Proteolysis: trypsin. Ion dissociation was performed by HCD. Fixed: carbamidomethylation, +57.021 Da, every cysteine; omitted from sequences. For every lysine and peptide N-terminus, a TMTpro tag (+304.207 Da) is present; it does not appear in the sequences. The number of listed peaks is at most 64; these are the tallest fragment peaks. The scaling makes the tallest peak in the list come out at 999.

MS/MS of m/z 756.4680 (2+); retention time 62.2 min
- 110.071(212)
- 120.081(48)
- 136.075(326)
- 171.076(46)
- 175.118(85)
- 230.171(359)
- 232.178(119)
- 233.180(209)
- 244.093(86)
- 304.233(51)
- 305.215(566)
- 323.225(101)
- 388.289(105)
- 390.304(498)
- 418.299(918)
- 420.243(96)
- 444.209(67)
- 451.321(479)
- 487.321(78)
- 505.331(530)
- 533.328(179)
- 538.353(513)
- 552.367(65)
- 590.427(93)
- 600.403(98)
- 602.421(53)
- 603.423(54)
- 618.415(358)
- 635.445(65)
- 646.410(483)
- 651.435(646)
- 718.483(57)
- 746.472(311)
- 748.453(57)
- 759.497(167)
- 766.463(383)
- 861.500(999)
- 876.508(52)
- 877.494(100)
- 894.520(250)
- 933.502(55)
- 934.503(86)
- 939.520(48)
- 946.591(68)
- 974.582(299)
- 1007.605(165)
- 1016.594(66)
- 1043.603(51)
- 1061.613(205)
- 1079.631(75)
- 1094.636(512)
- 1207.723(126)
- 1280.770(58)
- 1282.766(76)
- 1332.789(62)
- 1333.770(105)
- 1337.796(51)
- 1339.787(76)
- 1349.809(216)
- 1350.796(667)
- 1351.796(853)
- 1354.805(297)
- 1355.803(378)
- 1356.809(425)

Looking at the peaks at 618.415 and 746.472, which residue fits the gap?
The match is glutamine (Q): gap 128.057, residue mass 128.059.

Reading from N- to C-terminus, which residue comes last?
Lysine [K].

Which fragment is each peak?
y(1) +K: 451.321
y(2) +S: 538.353
y(3) +L: 651.435
y(4) +D: 766.463
y(5) +Q: 894.520
y(6) +L: 1007.605
y(7) +S: 1094.636
b(1) +I: 418.299
b(2) +S: 505.331
b(3) +L: 618.415
b(4) +Q: 746.472
b(5) +D: 861.500
b(6) +L: 974.582
b(7) +S: 1061.613
y(4)-H2O: 748.453
y(5)-H2O: 876.508
y(5)-NH3: 877.494
b(2)-H2O: 487.321
b(3)-H2O: 600.403
b(7)-H2O: 1043.603
a(1): 390.304
a(4): 718.483
a(6): 946.591
internal QD: 244.093
internal SLQD: 444.209
intact tag: 305.215

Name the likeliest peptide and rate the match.
ISLQDLSK, 0.99

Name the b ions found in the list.
b1, b2, b3, b4, b5, b6 and b7.

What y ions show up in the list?
y1, y2, y3, y4, y5, y6 and y7.

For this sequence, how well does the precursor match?
The theoretical m/z is 756.4681, which gives an error of -0.1 ppm.